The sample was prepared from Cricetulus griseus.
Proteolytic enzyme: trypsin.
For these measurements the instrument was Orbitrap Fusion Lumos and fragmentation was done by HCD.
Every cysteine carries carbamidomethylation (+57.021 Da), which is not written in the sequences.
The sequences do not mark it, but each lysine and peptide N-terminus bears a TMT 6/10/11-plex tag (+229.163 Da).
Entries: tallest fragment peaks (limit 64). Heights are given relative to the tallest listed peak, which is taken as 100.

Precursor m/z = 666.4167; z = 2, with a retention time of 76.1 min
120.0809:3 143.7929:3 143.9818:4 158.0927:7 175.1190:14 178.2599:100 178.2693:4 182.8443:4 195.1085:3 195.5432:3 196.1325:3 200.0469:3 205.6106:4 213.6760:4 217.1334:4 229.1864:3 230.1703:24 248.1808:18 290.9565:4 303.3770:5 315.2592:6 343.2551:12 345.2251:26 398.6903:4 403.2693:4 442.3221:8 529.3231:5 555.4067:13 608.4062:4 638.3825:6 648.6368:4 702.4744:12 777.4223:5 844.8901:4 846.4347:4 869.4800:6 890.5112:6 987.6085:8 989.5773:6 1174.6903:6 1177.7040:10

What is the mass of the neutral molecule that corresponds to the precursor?
With 1.00728 as the proton mass, (m/z − 1.00728) × 2 = 1330.819 Da.

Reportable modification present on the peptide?
No modification to report.

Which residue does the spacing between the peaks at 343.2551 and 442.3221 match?
That is a gap of 99.0670, so it matches valine (V) (residue mass 99.0684).

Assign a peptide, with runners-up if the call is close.
LVLFVADGLR
P(correct): 99%

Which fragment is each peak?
[(345.2251, "y3"), (230.1703, "intact tag"), (175.1190, "y1"), (555.4067, "b3"), (702.4744, "b4"), (343.2551, "b1"), (987.6085, "b7"), (442.3221, "b2"), (158.0927, "y1-NH3"), (890.5112, "y8"), (989.5773, "y9"), (315.2592, "a1"), (777.4223, "y7"), (120.0809, "Imm-F")]

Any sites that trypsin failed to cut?
Count: 0.